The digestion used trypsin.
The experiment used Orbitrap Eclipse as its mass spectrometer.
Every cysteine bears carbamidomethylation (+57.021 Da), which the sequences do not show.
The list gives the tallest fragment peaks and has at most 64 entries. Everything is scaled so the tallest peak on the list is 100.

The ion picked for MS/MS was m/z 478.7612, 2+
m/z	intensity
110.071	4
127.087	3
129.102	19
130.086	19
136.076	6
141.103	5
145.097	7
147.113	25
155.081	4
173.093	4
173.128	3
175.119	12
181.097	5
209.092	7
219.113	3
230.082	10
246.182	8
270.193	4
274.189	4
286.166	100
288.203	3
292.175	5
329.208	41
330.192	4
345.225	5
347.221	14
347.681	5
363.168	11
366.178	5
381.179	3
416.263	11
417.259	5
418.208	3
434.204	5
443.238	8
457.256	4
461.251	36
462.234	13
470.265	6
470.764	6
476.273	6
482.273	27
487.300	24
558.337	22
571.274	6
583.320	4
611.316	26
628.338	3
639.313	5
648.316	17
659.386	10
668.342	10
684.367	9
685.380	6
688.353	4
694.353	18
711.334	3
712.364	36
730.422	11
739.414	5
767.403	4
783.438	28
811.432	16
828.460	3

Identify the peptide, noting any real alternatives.
EPATAAAAVR (high)

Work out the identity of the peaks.
y(1) = 175.119, y(2) = 274.189, y(3) = 345.225, y(4) = 416.263, y(5) = 487.300, y(6) = 558.337, y(7) = 659.386, y(7)^2+ = 330.192, y(8) = 730.422, b(2)-18 = 209.092, b(4)-18 = 381.179
Looks chimeric with: RLPDETVK (2+), giving y(1) = 147.113, y(2) = 246.182, b(2) = 270.193, y(4) = 476.273, b(4) = 482.273, b(5) = 611.316, y(6) = 688.353, b(6) = 712.364, b(7) = 811.432